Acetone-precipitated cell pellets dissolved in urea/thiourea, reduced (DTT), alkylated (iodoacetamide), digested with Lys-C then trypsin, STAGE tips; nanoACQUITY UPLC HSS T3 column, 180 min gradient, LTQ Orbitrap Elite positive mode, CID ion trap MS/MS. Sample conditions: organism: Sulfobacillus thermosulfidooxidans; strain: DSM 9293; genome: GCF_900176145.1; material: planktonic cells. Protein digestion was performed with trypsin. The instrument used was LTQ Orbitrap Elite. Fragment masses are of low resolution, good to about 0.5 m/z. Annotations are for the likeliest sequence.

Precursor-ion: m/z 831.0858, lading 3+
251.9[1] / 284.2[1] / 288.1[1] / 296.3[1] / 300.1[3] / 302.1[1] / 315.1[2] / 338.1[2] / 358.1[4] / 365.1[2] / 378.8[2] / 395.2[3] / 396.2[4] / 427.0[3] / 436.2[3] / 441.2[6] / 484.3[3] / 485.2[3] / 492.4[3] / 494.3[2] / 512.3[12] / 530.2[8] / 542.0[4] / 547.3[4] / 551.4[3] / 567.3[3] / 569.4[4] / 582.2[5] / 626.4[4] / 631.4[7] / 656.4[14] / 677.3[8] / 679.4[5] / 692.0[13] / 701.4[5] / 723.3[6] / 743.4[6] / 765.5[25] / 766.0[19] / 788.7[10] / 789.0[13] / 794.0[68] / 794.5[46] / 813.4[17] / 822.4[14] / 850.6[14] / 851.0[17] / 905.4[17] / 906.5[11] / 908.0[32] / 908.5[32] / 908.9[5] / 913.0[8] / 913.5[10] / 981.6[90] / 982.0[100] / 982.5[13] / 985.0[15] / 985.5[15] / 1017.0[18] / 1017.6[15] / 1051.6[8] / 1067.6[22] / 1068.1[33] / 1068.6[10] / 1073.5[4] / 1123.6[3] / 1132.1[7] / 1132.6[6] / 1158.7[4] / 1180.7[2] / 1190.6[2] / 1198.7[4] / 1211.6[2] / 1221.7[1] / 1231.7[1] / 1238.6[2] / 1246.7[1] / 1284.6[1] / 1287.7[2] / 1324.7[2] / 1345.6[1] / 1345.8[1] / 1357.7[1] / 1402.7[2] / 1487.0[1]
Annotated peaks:
358.1: b(3)
441.2: b(4)-18
512.3: b(5)-18
530.2: b(5)
656.4: y(12)^2
677.3: b(6)
692.0: y(13)^2
765.5: y(14)^2
794.0: y(15)^2
850.6: y(16)^2 or b(16)-18^2
905.4: b(8)
906.5: b(8) 13C
908.0: y(17)^2
981.6: y(18)^2
1017.0: y(19)^2
1067.6: y(20)^2
1132.1: y(21)^2
1180.7: b(11)
Hits:
1. DLETAFDLGFADLPVLVDGDGRR [0.99]
Mods: none | Chemical formula: C110H171N29O37 | Monoisotopic mass: 2490.2391 Da | Precursor mass error: -1.4 ppm | Neutral mass: 2490.236 Da | Order taken from the database: D1-L2, D7-L8, D12-R23